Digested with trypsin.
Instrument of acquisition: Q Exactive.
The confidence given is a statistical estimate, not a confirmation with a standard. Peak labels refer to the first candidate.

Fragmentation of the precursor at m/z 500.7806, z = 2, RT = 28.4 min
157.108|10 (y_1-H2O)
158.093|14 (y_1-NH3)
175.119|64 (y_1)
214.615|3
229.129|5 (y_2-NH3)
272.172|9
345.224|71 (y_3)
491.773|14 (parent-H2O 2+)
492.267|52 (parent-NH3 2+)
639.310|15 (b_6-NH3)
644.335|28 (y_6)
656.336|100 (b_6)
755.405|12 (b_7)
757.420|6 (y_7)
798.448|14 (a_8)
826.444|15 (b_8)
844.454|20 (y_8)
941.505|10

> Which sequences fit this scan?
RSLPSDVAR
Est. probability: 99%

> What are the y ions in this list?
y1, y3, y6, y7 and y8.